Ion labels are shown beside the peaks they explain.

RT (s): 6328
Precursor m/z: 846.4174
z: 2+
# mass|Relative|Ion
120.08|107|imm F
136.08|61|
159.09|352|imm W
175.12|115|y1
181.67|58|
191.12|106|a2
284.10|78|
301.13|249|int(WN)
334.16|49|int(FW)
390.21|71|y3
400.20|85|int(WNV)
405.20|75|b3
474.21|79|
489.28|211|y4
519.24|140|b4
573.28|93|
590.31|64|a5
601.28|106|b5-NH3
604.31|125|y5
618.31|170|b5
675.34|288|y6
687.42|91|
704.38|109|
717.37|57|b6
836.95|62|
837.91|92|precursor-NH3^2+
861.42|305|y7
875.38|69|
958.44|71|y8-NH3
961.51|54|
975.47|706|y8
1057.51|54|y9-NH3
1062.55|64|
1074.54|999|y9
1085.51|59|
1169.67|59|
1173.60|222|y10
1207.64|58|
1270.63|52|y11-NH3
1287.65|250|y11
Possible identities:
#1 AFWNVVNWADVQSR, firm
Modified residues: none
Cleavages seen: 10 of 13
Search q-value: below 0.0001
Protein: Superoxide dismutase [Fe] (sodB, P9WGE7)
Protein positions: 180-193
Taxon: Mycobacterium tuberculosis
Neutral mass: 1690.820 Da
Residues the ladder does not order: A1-W3, Q12-S13

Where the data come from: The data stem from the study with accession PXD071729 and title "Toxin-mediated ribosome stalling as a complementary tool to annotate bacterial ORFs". Organism: Mycobacterium tuberculosis H37Rv. Proteins were subjected to digestion with trypsin. Mass spectrometer used: Orbitrap Eclipse.